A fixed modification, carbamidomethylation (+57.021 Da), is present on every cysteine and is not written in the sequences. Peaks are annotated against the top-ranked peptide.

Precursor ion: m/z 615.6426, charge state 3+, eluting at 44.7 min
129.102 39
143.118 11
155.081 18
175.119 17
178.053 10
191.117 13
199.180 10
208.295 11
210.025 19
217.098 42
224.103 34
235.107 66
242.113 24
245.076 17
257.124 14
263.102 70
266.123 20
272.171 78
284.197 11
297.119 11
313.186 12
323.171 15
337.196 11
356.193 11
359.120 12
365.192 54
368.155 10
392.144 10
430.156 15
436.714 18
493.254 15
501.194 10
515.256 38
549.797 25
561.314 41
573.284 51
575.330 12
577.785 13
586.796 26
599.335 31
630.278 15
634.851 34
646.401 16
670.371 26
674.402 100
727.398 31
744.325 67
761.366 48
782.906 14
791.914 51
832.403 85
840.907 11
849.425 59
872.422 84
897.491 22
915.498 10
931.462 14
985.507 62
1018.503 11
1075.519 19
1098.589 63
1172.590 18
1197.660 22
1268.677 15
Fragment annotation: 175.119 [y1 +R] | 272.171 [y2 +P] | 515.256 [y4 +NE] | 630.278 [y5 +D] | 744.325 [y6 +N] | 872.422 [y7 +K] | 436.714 [y7++] | 985.507 [y8 +I] | 493.254 [y8++] | 1098.589 [y9 +L] | 549.797 [y9++] | 1197.660 [y10 +V] | 599.335 [y10++] | 634.851 [y11++ +A] | 670.371 [y12++ +A] | 727.398 [y13++ +N] | 791.914 [y14++ +E] | 849.425 [y15++ +D] | 263.102 [b2 +FD] | 392.144 [b3 +E] | 782.906 [y14-H2O++] | 840.907 [y15-NH3++] | 235.107 [a2] | 245.076 [int(DE)] | 257.124 [int(NAA)] | 284.197 [int(AVL)] | 356.193 [int(NAAV)] | 359.120 [int(DEN)] | 430.156 [int(DENA)]
Peptide call: FDENAAVLIKNDNEPR
Posterior probability: 0.99
Modified residues: none; Formula: C79H125N23O28; Monoisotopic mass: 1843.9064 Da; Precursor mass error: -0.3 ppm; Matched intensity: 53%; Bonds covered: 14 of 15; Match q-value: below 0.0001; Species: Amycolatopsis mediterranei; Residues whose order the peaks leave open: N13-E14

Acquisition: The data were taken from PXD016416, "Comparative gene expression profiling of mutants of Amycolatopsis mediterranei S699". organism=Amycolatopsis mediterranei S699. Digestion protease: trypsin. Source instrument: Q Exactive.